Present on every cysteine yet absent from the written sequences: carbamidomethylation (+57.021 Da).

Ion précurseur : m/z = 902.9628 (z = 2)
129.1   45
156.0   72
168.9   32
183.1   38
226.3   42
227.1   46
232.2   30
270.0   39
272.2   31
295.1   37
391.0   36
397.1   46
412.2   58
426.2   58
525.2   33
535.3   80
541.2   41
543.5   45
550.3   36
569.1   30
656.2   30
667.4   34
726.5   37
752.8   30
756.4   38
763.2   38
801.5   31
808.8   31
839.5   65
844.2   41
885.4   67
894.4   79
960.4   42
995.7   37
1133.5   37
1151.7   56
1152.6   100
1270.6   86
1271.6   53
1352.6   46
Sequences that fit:
1. LPATAAEPEVAVISNGEH (0.90)
Monoisotopic mass: 1803.9003 Da
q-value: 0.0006
Observed mass: 1803.911 Da
Order not shown by the fragments: L1-A6, P8-V12, S14-E17
What each peak is:
156.0 y1
183.1 a2
525.2 b6
543.5 y5
656.2 y6
894.4 p-H2O^2
1151.7 y11

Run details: This one is from Sus scrofa domesticus. Conditions of this sample: strain: Duroc; material: seminal plasma extracellular vesicles; method: nano-LC C18, Orbitrap Fusion Lumos, positive mode, data-dependent acquisition. Digested with trypsin. The method of fragmentation was HCD. Fragments were measured at unit resolution, so match them within 0.5 m/z.